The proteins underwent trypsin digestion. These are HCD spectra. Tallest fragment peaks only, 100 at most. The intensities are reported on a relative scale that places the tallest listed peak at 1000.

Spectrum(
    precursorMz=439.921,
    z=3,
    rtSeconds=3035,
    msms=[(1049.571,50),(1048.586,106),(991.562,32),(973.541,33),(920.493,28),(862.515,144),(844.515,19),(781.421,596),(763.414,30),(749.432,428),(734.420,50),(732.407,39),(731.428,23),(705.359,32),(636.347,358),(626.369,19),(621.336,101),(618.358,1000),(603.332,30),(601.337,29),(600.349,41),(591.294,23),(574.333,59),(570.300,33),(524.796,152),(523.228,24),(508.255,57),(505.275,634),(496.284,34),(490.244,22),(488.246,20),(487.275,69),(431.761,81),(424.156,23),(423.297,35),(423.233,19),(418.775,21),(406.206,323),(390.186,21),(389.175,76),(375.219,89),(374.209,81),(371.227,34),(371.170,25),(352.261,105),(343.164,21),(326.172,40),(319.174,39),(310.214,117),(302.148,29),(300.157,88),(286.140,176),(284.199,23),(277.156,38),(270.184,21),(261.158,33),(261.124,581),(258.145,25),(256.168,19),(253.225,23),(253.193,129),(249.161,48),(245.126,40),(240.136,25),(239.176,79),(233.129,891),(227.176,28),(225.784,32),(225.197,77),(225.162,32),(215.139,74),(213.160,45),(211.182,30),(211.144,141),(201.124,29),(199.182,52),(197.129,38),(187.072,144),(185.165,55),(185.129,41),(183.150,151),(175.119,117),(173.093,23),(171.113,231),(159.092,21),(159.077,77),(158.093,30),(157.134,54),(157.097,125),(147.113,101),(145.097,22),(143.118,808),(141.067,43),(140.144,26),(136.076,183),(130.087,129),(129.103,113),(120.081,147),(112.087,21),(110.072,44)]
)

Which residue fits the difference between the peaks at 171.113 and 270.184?
Gap of 99.071 observed, consistent with residue mass 99.068 for valine (V).

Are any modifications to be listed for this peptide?
No reportable modification.

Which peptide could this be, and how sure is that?
1. GLVGEIIGRFEK | 99%

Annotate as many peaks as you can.
143.118 [a2+] | 749.432 [y6+] | 636.347 [y5+] | 171.113 [b2+] | 286.140 [VGE internal] | 524.796 [y9++] | 120.081 [immonium F] | 862.515 [y7+] | 130.087 [y1-NH3+] | 129.103 [y1-H2O+] | 1048.586 [y9+] | 147.113 [y1+] | 375.219 [y6++] | 300.157 [GEI internal] | 431.761 [y7++] | 487.275 [y8-H2O++] | 574.333 [y10++] | 732.407 [y6-NH3+] | 496.284 [y8++] | 973.541 [y8-H2O+] | 991.562 [y8+] | 258.145 [y2-H2O+] | 284.199 [IIG internal] | 731.428 [y6-H2O+] | 490.244 [GRFE internal] | 112.087 [immonium R-NH3] | 270.184 [b3+]

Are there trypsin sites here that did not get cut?
The number of missed sites is 1: after R9.

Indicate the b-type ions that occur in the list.
b2 and b3.

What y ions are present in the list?
y1, y5, y6, y7, y8, y9 and y10.

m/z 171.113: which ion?
The signal at m/z 171.113 is annotated b2+: the first 2 residues (GL), charge 1+.